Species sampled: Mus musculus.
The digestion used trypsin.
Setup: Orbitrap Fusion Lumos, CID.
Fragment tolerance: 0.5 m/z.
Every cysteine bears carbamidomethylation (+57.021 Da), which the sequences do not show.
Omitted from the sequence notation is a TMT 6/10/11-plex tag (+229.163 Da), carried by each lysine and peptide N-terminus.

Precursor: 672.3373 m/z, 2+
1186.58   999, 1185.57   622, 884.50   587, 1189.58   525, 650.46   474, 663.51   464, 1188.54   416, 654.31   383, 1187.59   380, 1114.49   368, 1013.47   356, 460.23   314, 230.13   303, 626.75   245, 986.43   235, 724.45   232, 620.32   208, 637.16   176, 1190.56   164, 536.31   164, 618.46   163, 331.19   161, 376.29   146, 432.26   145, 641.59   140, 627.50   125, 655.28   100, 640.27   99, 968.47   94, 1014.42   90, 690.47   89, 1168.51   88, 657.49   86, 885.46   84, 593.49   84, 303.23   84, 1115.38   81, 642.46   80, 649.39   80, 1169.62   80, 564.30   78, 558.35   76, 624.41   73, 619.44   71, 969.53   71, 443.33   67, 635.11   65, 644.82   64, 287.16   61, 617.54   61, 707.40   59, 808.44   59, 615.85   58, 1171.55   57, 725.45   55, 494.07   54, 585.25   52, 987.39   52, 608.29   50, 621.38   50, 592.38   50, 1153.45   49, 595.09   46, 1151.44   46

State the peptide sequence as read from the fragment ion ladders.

At charge 2+, a precursor m/z of 672.3373 gives a neutral mass of 1342.660 Da.

y ladder (C-terminus first), start = water + proton (19.018):
y1 376.29: +357.27 = K(+229.16)
y2 536.31: +160.02 = C(+57.02)
y4 724.45: +188.14 = possibly G + M, or S + T (order not shown)
y5 884.50: +160.05 = C(+57.02)
y6 1013.47: +128.97 = E
Final y -> MH+: 330.20 = T with the terminal +229.16

b-ion series, N-terminus onward, starting at 1.007 (a proton):
b1 331.19: +330.18 = T with the terminal +229.16
b2 460.23: +129.04 = E
b3 620.32: +160.09 = C(+57.02)
b5 808.44: +188.12 = possibly G + M, or S + T (order not shown)
b6 968.47: +160.03 = C(+57.02)
Step from the final b ion to the whole peptide (MH+ - H2O): 357.19 = K(+229.16)

From these steps alone: TEC<188.12>CK.

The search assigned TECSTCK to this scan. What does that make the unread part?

188.12 Da is ST, whose residues add up to 188.080.
Whole peptide: calculated 1342.663 Da, measured 1342.660.

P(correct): 0.99
Annotation: 376.29 y1, 536.31 y2, 724.45 y4, 884.50 y5, 1013.47 y6, 331.19 b1, 460.23 b2, 620.32 b3, 808.44 b5, 968.47 b6, 303.23 a1, 432.26 a2, 592.38 a3, 663.51 p-H2O++, 621.38 b3 13C, 725.45 y4 13C, 885.46 y5 13C, 969.53 b6 13C, 1014.42 y6 13C